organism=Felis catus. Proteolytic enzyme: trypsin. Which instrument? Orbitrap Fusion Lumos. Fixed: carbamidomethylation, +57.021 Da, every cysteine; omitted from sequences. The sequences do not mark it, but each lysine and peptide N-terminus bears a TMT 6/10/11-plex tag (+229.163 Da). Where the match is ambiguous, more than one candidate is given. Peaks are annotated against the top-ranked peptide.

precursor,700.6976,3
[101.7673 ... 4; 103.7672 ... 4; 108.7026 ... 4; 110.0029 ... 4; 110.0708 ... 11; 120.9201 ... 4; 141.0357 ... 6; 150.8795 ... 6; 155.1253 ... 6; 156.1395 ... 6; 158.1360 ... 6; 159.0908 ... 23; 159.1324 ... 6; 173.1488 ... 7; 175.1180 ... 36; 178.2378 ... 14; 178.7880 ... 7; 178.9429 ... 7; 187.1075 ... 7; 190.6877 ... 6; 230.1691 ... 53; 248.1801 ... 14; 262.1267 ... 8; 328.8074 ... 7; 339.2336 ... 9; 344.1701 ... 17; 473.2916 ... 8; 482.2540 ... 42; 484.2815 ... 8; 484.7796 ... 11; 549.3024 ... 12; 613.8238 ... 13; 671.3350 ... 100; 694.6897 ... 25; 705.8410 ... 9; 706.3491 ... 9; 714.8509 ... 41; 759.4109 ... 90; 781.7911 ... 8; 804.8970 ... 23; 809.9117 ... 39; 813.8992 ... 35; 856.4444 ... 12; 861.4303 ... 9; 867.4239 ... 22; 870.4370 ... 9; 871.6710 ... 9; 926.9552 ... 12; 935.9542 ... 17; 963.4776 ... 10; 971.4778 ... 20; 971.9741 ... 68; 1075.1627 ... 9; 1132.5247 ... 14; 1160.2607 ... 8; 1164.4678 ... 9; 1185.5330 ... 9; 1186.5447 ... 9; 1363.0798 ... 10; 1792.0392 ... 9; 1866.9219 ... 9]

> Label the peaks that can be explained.
m/z 175.1180: y1 +R
m/z 759.4109: y6
m/z 1132.5247: y9 +EED
m/z 809.9117: y11^2+ +KE
m/z 867.4239: y12^2+ +D
m/z 482.2540: b2 +HD
m/z 484.7796: b4^2+ +KE
m/z 549.3024: b5^2+ +E
m/z 613.8238: b6^2+ +E
m/z 671.3350: b7^2+ +D
m/z 714.8509: b8^2+ +S
m/z 813.8992: b10^2+ +PT
m/z 870.4370: b11^2+ +L
m/z 963.4776: b12^2+ +W
m/z 344.1701: y2-NH3
m/z 705.8410: b8-H2O^2+
m/z 804.8970: b10-H2O^2+
m/z 861.4303: b11-H2O^2+
m/z 339.2336: a1
m/z 694.6897: parent-H2O^3+
m/z 473.2916: internal DK
m/z 110.0708: imm. H
m/z 159.0908: imm. W
m/z 230.1691: cleaved tag
m/z 706.3491: b8-H2O^2+ 13C

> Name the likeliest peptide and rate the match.
HDKEEEDSPTLWR, 99%

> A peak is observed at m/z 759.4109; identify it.
m/z 759.4109 is identified as y6, representing the last 6 residues (SPTLWR), charge 1+.

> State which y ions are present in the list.
y1, y6, y9, y11 and y12.

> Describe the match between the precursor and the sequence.
Calc. m/z 700.6969, error +1.0 ppm.